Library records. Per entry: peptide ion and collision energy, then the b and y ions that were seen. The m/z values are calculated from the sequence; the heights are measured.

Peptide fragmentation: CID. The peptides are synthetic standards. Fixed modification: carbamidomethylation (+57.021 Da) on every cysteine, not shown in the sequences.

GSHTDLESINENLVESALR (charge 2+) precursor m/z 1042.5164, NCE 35
    359.240,2 <y3>
    383.167,4 <b4>
    446.272,16 <y4>
    498.194,10 <b5>
    575.315,22 <y5>
    611.278,15 <b6>
    674.383,19 <y6>
    740.321,33 <b7>
    787.467,10 <y7>
    827.353,13 <b8>
    863.400,2 <b16^2>
    901.510,27 <y8>
    940.437,33 <b9>
    955.461,1 <b18^2>
    970.490,55 <y17^2>
    1014.006,7 <y18^2>
    1030.553,16 <y9>
    1054.480,4 <b10>
    1144.596,99 <y10>
    1183.523,16 <b11>
    1257.680,27 <y11>
    1297.566,6 <b12>
    1344.712,100 <y12>
    1410.650,15 <b13>
    1473.754,45 <y13>
    1509.718,18 <b14>
    1586.838,22 <y14>
    1638.761,11 <b15>
    1701.865,17 <y15>
    1725.793,2 <b16>
    1796.830,2 <b17>
    1802.913,12 <y16>
    1909.914,6 <b18>

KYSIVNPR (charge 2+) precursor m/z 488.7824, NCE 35
    175.119,1 <y1>
    272.172,8 <y2>
    292.166,15 <b2>
    343.203,2 <y6^2>
    379.198,3 <b3>
    386.215,10 <y3>
    424.735,2 <y7^2>
    485.283,4 <y4>
    591.350,3 <b5>
    598.367,14 <y5>
    685.399,100 <y6>
    705.393,2 <b6>
    848.462,89 <y7>

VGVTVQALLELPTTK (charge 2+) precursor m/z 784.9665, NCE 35
    248.160,2 <y2>
    349.208,3 <y3>
    357.213,4 <b4>
    446.261,100 <y4>
    456.282,6 <b5>
    559.345,49 <y5>
    584.340,6 <b6>
    655.377,7 <b7>
    657.387,1 <y12^2>
    688.388,44 <y6>
    735.432,2 <y14^2>
    768.461,12 <b8>
    801.472,38 <y7>
    881.545,17 <b9>
    914.556,30 <y8>
    985.593,31 <y9>
    1010.588,32 <b10>
    1113.651,45 <y10>
    1123.672,66 <b11>
    1212.720,9 <y11>
    1220.725,1 <b12>
    1313.767,8 <y12>
    1321.773,1 <b13>
    1422.820,2 <b14>